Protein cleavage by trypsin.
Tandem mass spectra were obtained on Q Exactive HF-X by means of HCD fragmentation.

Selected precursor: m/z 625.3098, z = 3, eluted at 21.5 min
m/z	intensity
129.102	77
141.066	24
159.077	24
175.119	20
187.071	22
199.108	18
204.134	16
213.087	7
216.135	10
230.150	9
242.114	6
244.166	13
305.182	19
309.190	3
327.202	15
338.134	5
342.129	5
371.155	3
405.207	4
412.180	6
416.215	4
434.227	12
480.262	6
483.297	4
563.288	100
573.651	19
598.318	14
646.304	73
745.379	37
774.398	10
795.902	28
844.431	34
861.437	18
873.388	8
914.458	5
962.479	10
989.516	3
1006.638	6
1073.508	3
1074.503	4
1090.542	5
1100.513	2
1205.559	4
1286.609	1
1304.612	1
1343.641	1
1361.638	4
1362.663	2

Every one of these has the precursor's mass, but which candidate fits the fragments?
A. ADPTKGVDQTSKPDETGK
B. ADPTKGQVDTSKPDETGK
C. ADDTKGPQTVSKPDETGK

A

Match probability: 99%
Annotated peaks:
y2: 204.134
y3: 305.182
y4: 434.227
y6: 646.304
y7: 774.398
y8: 861.437
y9: 962.479
y10: 1090.542
y11: 1205.559
y12: 1304.612
y13: 1361.638
y14++: 745.379
y15++: 795.902
y16++: 844.431
y16+++: 563.288
b2: 187.071
b11: 1100.513
y1-H2O: 129.102
y4-H2O: 416.215
y10-NH3: 1073.508
y12-H2O: 1286.609
y13-H2O: 1343.641
a2: 159.077
internal PT: 199.108
internal DP: 213.087
internal SK: 216.135
internal TK: 230.150
internal PTK-H2O: 309.190
internal PTK: 327.202
internal PDE: 342.129
internal PTKGVD: 598.318
y10-NH3 13C: 1074.503